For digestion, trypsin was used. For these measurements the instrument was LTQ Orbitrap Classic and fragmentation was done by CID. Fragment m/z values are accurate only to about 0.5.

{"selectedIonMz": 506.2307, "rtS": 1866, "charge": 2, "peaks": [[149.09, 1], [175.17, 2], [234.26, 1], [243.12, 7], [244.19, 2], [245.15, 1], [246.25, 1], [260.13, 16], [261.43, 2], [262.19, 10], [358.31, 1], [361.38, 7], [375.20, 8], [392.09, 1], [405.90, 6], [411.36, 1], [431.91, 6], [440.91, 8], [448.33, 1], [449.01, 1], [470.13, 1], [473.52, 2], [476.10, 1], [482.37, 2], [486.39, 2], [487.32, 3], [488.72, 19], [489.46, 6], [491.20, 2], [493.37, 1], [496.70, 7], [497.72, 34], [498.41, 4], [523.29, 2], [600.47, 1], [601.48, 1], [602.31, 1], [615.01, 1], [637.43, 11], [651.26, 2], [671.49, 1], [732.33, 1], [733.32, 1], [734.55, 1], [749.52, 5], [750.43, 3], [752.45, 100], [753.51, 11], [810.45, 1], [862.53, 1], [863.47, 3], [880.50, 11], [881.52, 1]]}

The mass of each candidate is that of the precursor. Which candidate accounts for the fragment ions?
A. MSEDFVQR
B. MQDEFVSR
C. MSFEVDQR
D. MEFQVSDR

Choice B, MQDEFVSR.

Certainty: 0.99
Peak assignments: b2-NH3 at 243.12 | b2 at 260.13 | y2 at 262.19 | y3 at 361.38 | b3 at 375.20 | y7-H2O^2 at 431.91 | y7^2 at 440.91 | b4-NH3 at 487.32 | p-H2O^2 at 497.72 | y5 at 637.43 | b6 at 750.43 | y6 at 752.45 | y6 iso1 at 753.51 | y7-NH3 at 863.47 | y7 at 880.50 | y7 iso1 at 881.52